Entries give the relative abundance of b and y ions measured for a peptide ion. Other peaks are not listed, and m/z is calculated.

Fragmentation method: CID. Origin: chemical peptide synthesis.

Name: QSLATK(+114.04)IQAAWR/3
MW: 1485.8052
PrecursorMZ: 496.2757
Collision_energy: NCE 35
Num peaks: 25
175.119 70 y1
216.098 40 b2
252.140 20 y4(2+)
316.169 220 y5(2+)
329.182 40 b3
361.198 250 y2
372.206 10 b6(2+)
372.711 210 y6(2+)
400.219 40 b4
428.748 100 b7(2+)
432.235 509 y3
493.780 10 y7(2+)
501.267 40 b5
503.272 999 y4
528.296 70 b9(2+)
544.304 340 y8(2+)
563.814 20 b10(2+)
579.823 120 y9(2+)
631.331 959 y5
636.365 200 y10(2+)
656.854 70 b11(2+)
679.881 50 y11(2+)
743.405 20 b6
744.415 150 y6
856.489 40 b7

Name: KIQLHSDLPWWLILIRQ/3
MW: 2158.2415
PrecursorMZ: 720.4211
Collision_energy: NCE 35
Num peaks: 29
303.178 70 y2
411.727 20 b7(2+)
416.262 200 y3
468.269 30 b8(2+)
471.300 20 y7(2+)
516.795 30 b9(2+)
529.346 240 y4
609.835 190 b10(2+)
612.866 110 y9(2+)
620.388 30 b5
642.430 350 y5
669.408 40 y10(2+)
702.875 320 b11(2+)
707.420 30 b6
755.514 210 y6
759.417 360 b12(2+)
815.959 270 b13(2+)
822.447 30 b7
838.967 20 y13(2+)
872.501 589 b14(2+)
895.509 20 y14(2+)
929.043 300 b15(2+)
935.531 130 b8
941.593 130 y7
1007.093 999 b16(2+)
1016.081 80 y16(2+)
1127.672 20 y8
1218.663 30 b10
1224.725 20 y9

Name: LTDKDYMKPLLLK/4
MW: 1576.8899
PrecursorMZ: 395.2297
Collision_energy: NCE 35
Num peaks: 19
147.113 20 y1
187.144 30 y3(2+)
215.139 40 b2
260.197 20 y2
292.213 20 y5(2+)
373.281 20 y3
374.219 10 y9(3+)
416.918 20 y10(3+)
421.780 20 y7(2+)
455.260 579 y11(3+)
477.935 20 b12(3+)
486.365 20 y4
488.943 999 y12(3+)
503.312 80 y8(2+)
560.825 20 y9(2+)
583.418 30 y5
603.315 30 b10(2+)
624.873 20 y10(2+)
659.857 30 b11(2+)

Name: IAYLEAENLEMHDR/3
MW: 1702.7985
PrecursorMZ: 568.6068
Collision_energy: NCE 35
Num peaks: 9
185.128 30 b2
348.192 30 b3
461.276 20 b4
522.232 10 y8(2+)
558.245 70 y4
622.272 200 y10(2+)
678.814 190 y11(2+)
760.346 999 y12(2+)
795.865 210 y13(2+)

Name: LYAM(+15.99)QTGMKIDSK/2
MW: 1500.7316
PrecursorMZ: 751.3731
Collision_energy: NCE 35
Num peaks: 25
234.145 348 y2
277.155 174 b2
348.192 261 b3
349.172 261 y3
462.256 130 y4
504.263 43 y9(2+)
577.781 304 y10(2+)
590.351 174 y5
613.299 912 y11(2+)
623.286 43 b5
634.804 130 b11(2+)
678.320 43 b12(2+)
694.831 348 y12(2+)
721.391 174 y6
724.333 87 b6
778.413 130 y7
879.460 130 y8
912.395 87 b8
1007.519 130 y9
1040.490 87 b9
1153.574 261 b10
1154.554 304 y10
1225.592 130 y11
1268.601 999 b11
1355.633 87 b12

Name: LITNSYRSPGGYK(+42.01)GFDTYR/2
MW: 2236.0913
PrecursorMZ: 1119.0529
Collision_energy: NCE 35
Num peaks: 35
338.182 20 y2
439.230 799 y3
529.298 20 b5
545.288 20 b10(2+)
554.257 50 y4
573.799 10 b11(2+)
651.809 20 y11(2+)
692.361 40 b6
701.325 30 y5
758.347 150 y6
768.894 10 b14(2+)
773.376 50 y13(2+)
842.428 10 b15(2+)
848.462 290 b7
854.908 110 y14(2+)
898.424 110 y15(2+)
928.452 130 y7
935.495 210 b8
955.445 90 y16(2+)
1005.969 50 y17(2+)
1032.547 30 b9
1062.511 50 y18(2+)
1089.569 110 b10
1091.516 90 y8
1146.590 70 b11
1148.537 90 y9
1205.559 100 y10
1302.611 759 y11
1309.654 90 b12
1389.643 460 y12
1479.759 170 b13
1536.781 50 b14
1683.849 90 b15
1798.876 999 b16
1899.924 30 b17

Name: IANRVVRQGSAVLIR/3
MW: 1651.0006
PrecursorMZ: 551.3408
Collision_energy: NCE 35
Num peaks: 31
175.119 170 y1
185.128 30 b2
228.140 20 b4(2+)
250.681 10 y4(2+)
288.203 50 y2
299.171 20 b3
327.208 20 b6(2+)
329.716 20 y6(2+)
401.287 110 y3
405.259 310 b7(2+)
422.256 30 y8(2+)
455.272 130 b4
469.288 60 b8(2+)
497.799 60 b9(2+)
500.355 240 y4
541.315 90 b10(2+)
554.341 40 b5
571.393 150 y5
576.833 240 b11(2+)
599.375 210 y11(2+)
626.368 380 b12(2+)
653.409 120 b6
658.425 120 y6
677.425 20 y12(2+)
682.910 739 b13(2+)
715.446 220 y7
734.447 20 y13(2+)
739.452 999 b14(2+)
769.966 20 y14(2+)
809.510 20 b7
843.505 240 y8